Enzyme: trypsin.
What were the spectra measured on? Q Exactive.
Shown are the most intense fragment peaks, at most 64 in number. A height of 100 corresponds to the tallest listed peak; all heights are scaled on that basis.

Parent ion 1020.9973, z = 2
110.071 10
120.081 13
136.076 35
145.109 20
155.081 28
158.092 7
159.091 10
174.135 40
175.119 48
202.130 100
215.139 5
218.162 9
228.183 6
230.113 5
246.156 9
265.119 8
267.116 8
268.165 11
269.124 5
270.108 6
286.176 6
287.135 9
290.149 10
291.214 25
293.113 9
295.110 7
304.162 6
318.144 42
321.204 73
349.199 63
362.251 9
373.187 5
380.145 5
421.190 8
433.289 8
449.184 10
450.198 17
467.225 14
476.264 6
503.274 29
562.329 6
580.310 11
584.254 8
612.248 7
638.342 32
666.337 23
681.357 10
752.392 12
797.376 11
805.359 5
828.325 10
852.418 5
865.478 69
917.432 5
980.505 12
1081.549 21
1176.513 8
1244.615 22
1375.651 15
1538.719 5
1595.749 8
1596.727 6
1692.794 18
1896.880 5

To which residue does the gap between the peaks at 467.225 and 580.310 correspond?
Difference 113.085, in line with leucine or isoleucine (L/I) (residue mass 113.084).

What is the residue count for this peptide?
Residue count: 16.

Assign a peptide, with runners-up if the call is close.
(+144.10)-GFPGYMYTDLATIYER [near certain]

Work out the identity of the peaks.
120.081 = imm. F; 136.076 = imm. Y; 145.109 = tag ion; 155.081 = internal PG; 158.092 = y1-NH3; 174.135 = a1; 175.119 = y1; 202.130 = b1; 215.139 = internal TI; 265.119 = internal YT; 267.116 = internal YM-CO; 268.165 = internal LAT-H2O; 286.176 = internal LAT; 287.135 = y2-NH3; 293.113 = internal YE; 295.110 = internal YM; 304.162 = y2; 318.144 = internal PGY; 321.204 = a2; 349.199 = b2; 380.145 = internal YTD; 449.184 = internal PGYM; 450.198 = y3-NH3; 467.225 = y3; 503.274 = b4; 580.310 = y4; 612.248 = internal PGYMY; 638.342 = a5; 666.337 = b5; 681.357 = y5; 752.392 = y6; 797.376 = b6; 865.478 = y7; 980.505 = y8; 1081.549 = y9; 1176.513 = b9; 1244.615 = y10; 1375.651 = y11; 1538.719 = y12; 1595.749 = y13; 1692.794 = y14